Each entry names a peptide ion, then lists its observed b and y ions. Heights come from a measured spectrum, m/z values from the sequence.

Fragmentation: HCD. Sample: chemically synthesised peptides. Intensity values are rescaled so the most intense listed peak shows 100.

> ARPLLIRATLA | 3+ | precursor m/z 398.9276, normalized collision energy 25
[
m_z:203.139; I:4; annotation:y2
m_z:228.146; I:3; annotation:b2
m_z:276.187; I:3; annotation:b5 2+
m_z:410.779; I:5; annotation:b7 2+
m_z:438.282; I:12; annotation:b4
m_z:446.298; I:7; annotation:b8 2+
m_z:496.822; I:100; annotation:b9 2+
m_z:551.366; I:6; annotation:b5
m_z:553.364; I:99; annotation:b10 2+
m_z:644.409; I:9; annotation:y6
]

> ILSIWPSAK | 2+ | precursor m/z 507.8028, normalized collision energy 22
[
m_z:218.150; I:1; annotation:y2
m_z:227.175; I:50; annotation:b2
m_z:294.661; I:1; annotation:y5 2+
m_z:305.182; I:1; annotation:y3
m_z:314.207; I:6; annotation:b3
m_z:351.203; I:1; annotation:y6 2+
m_z:394.719; I:3; annotation:y7 2+
m_z:402.235; I:8; annotation:y4
m_z:427.292; I:2; annotation:b4
m_z:451.261; I:4; annotation:y8 2+
m_z:588.314; I:16; annotation:y5
m_z:613.371; I:1; annotation:b5
m_z:701.398; I:8; annotation:y6
m_z:710.424; I:1; annotation:b6
m_z:788.430; I:100; annotation:y7
m_z:868.493; I:1; annotation:b8
m_z:901.514; I:10; annotation:y8
]

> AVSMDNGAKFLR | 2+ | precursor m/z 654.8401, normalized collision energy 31
[
m_z:171.113; I:32; annotation:b2
m_z:175.119; I:56; annotation:y1
m_z:258.145; I:29; annotation:b3
m_z:288.203; I:10; annotation:y2
m_z:403.238; I:15; annotation:y7 2+
m_z:435.271; I:12; annotation:y3
m_z:460.751; I:14; annotation:y8 2+
m_z:526.271; I:23; annotation:y9 2+
m_z:563.366; I:8; annotation:y4
m_z:569.787; I:100; annotation:y10 2+
m_z:619.322; I:13; annotation:y11 2+
m_z:634.404; I:5; annotation:y5
m_z:691.425; I:22; annotation:y6
m_z:805.468; I:34; annotation:y7
m_z:920.495; I:52; annotation:y8
m_z:1051.535; I:20; annotation:y9
m_z:1138.567; I:75; annotation:y10
]

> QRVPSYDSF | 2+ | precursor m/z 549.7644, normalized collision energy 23
[
m_z:166.086; I:67; annotation:y1
m_z:253.118; I:81; annotation:y2
m_z:285.167; I:10; annotation:b2
m_z:366.195; I:2; annotation:b6 2+
m_z:368.145; I:12; annotation:y3
m_z:384.235; I:42; annotation:b3
m_z:423.709; I:30; annotation:b7 2+
m_z:467.225; I:76; annotation:b8 2+
m_z:481.288; I:3; annotation:b4
m_z:531.209; I:5; annotation:y4
m_z:568.320; I:20; annotation:b5
m_z:618.241; I:2; annotation:y5
m_z:715.293; I:31; annotation:y6
m_z:731.383; I:46; annotation:b6
m_z:814.362; I:8; annotation:y7
m_z:846.410; I:100; annotation:b7
m_z:933.442; I:65; annotation:b8
m_z:970.463; I:1; annotation:y8
]

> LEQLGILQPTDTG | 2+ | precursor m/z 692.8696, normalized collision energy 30
[
m_z:177.087; I:18; annotation:y2
m_z:243.134; I:10; annotation:b2
m_z:292.114; I:5; annotation:y3
m_z:371.193; I:30; annotation:b3
m_z:393.162; I:4; annotation:y4
m_z:484.277; I:6; annotation:b4
m_z:490.214; I:100; annotation:y5
m_z:541.298; I:18; annotation:b5
m_z:618.273; I:9; annotation:y6
m_z:654.382; I:23; annotation:b6
m_z:731.357; I:2; annotation:y7
m_z:767.466; I:8; annotation:b7
m_z:895.525; I:6; annotation:b8
]

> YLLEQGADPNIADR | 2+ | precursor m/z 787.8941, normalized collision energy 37
[
m_z:175.119; I:17; annotation:y1
m_z:277.155; I:32; annotation:b2
m_z:290.146; I:2; annotation:y2
m_z:361.183; I:7; annotation:y3
m_z:390.239; I:3; annotation:b3
m_z:400.698; I:1; annotation:y7 2+
m_z:474.267; I:3; annotation:y4
m_z:519.281; I:1; annotation:b4
m_z:588.310; I:2; annotation:y5
m_z:647.340; I:1; annotation:b5
m_z:685.363; I:100; annotation:y6
m_z:800.390; I:4; annotation:y7
m_z:871.427; I:3; annotation:y8
m_z:928.448; I:15; annotation:y9
m_z:1056.507; I:6; annotation:y10
m_z:1185.549; I:7; annotation:y11
m_z:1298.634; I:4; annotation:y12
]

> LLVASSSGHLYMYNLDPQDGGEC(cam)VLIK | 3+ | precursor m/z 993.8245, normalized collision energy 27
[
m_z:147.113; I:10; annotation:y1
m_z:227.175; I:26; annotation:b2
m_z:260.197; I:7; annotation:y2
m_z:326.244; I:10; annotation:b3
m_z:373.281; I:7; annotation:y3
m_z:397.281; I:3; annotation:b4
m_z:472.349; I:2; annotation:y4
m_z:559.779; I:2; annotation:y10 2+
m_z:564.806; I:2; annotation:b11 2+
m_z:608.306; I:100; annotation:y11 2+
m_z:630.326; I:4; annotation:b12 2+
m_z:632.380; I:5; annotation:y5
m_z:665.819; I:9; annotation:y12 2+
m_z:711.858; I:4; annotation:b13 2+
m_z:768.879; I:6; annotation:b14 2+
m_z:818.444; I:4; annotation:y7
m_z:825.421; I:7; annotation:b15 2+
m_z:852.457; I:5; annotation:b9
m_z:875.466; I:19; annotation:y8
m_z:882.935; I:2; annotation:b16 2+
m_z:965.541; I:9; annotation:b10
m_z:990.492; I:20; annotation:y9
m_z:1118.551; I:7; annotation:y10
m_z:1128.605; I:17; annotation:b11
m_z:1215.604; I:69; annotation:y11
m_z:1248.580; I:3; annotation:y22 2+
m_z:1259.645; I:18; annotation:b12
m_z:1292.096; I:3; annotation:y23 2+
m_z:1327.615; I:3; annotation:y24 2+
m_z:1330.631; I:19; annotation:y12
m_z:1377.149; I:3; annotation:y25 2+
m_z:1422.709; I:10; annotation:b13
m_z:1443.715; I:3; annotation:y13
m_z:1536.752; I:7; annotation:b14
m_z:1557.758; I:2; annotation:y14
m_z:1649.836; I:7; annotation:b15
m_z:1720.821; I:1; annotation:y15
m_z:1764.863; I:22; annotation:b16
]

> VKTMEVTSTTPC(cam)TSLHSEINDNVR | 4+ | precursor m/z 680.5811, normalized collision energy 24
[
m_z:175.119; I:1; annotation:y1
m_z:228.171; I:3; annotation:b2
m_z:388.230; I:2; annotation:y3
m_z:395.212; I:2; annotation:b7 2+
m_z:503.257; I:1; annotation:y4
m_z:539.776; I:2; annotation:b10 2+
m_z:542.263; I:2; annotation:y9 2+
m_z:547.927; I:49; annotation:y14 3+
m_z:581.609; I:6; annotation:y15 3+
m_z:589.301; I:4; annotation:b5
m_z:617.300; I:4; annotation:y5
m_z:642.321; I:3; annotation:y11 2+
m_z:644.302; I:2; annotation:y17 3+
m_z:688.370; I:5; annotation:b6
m_z:692.844; I:4; annotation:y12 2+
m_z:730.384; I:2; annotation:y6
m_z:762.358; I:1; annotation:b14 2+
m_z:772.860; I:6; annotation:y13 2+
m_z:789.417; I:5; annotation:b7
m_z:821.386; I:100; annotation:y14 2+
m_z:859.427; I:3; annotation:y7
m_z:871.910; I:8; annotation:y15 2+
m_z:876.450; I:3; annotation:b8
m_z:922.434; I:8; annotation:y16 2+
m_z:946.459; I:4; annotation:y8
m_z:965.950; I:5; annotation:y17 2+
m_z:977.497; I:4; annotation:b9
m_z:995.466; I:1; annotation:b18 2+
m_z:1016.474; I:2; annotation:y18 2+
m_z:1078.545; I:6; annotation:b10
m_z:1083.518; I:2; annotation:y9
]

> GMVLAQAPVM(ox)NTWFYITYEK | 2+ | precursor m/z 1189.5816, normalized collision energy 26
[
m_z:276.155; I:11; annotation:y2
m_z:288.138; I:35; annotation:b3
m_z:401.222; I:13; annotation:b4
m_z:439.219; I:13; annotation:y3
m_z:472.259; I:62; annotation:b5
m_z:540.266; I:64; annotation:y4
m_z:600.317; I:39; annotation:b6
m_z:653.350; I:36; annotation:y5
m_z:671.354; I:100; annotation:b7
m_z:816.414; I:43; annotation:y6
m_z:854.408; I:28; annotation:y13 2+
m_z:867.476; I:11; annotation:b9
m_z:963.482; I:28; annotation:y7
m_z:989.474; I:28; annotation:y16 2+
m_z:1149.562; I:44; annotation:y8
m_z:1364.652; I:15; annotation:y10
m_z:1707.809; I:53; annotation:y13
]

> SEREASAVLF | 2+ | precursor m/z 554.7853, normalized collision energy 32
[
m_z:166.086; I:21; annotation:y1
m_z:279.170; I:17; annotation:y2
m_z:366.170; I:2; annotation:b7 2+
m_z:373.183; I:1; annotation:b3
m_z:415.704; I:1; annotation:b8 2+
m_z:502.226; I:1; annotation:b4
m_z:573.263; I:2; annotation:b5
m_z:660.295; I:3; annotation:b6
m_z:731.332; I:51; annotation:b7
m_z:830.400; I:100; annotation:b8
m_z:943.484; I:23; annotation:b9
]

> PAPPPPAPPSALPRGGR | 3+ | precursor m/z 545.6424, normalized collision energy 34
[
m_z:169.097; I:20; annotation:b2
m_z:175.119; I:15; annotation:y1
m_z:266.150; I:7; annotation:b3
m_z:363.203; I:6; annotation:b4
m_z:455.764; I:2; annotation:y9 2+
m_z:460.255; I:4; annotation:b5
m_z:504.291; I:32; annotation:y10 2+
m_z:539.809; I:11; annotation:y11 2+
m_z:542.316; I:3; annotation:y5
m_z:588.336; I:66; annotation:y12 2+
m_z:628.345; I:7; annotation:b7
m_z:636.862; I:100; annotation:y13 2+
m_z:685.389; I:36; annotation:y14 2+
m_z:733.915; I:5; annotation:y15 2+
m_z:910.522; I:3; annotation:y9
m_z:1007.574; I:3; annotation:y10
m_z:1175.664; I:3; annotation:y12
]

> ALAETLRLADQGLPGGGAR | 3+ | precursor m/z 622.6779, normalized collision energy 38
[
m_z:175.119; I:39; annotation:y1
m_z:185.128; I:39; annotation:b2
m_z:246.156; I:3; annotation:y2
m_z:256.166; I:7; annotation:b3
m_z:257.640; I:24; annotation:y6 2+
m_z:360.199; I:6; annotation:y4
m_z:417.220; I:22; annotation:y5
m_z:514.273; I:100; annotation:y6
m_z:620.338; I:4; annotation:b12 2+
m_z:627.357; I:5; annotation:y7
m_z:634.347; I:4; annotation:y13 2+
m_z:684.379; I:12; annotation:y8
m_z:690.889; I:5; annotation:y14 2+
m_z:741.413; I:12; annotation:y15 2+
m_z:755.441; I:5; annotation:b7
m_z:805.934; I:8; annotation:y16 2+
m_z:812.437; I:17; annotation:y9
m_z:841.453; I:42; annotation:y17 2+
m_z:927.464; I:6; annotation:y10
m_z:1054.589; I:9; annotation:b10
m_z:1111.585; I:5; annotation:y12
m_z:1239.669; I:18; annotation:b12
]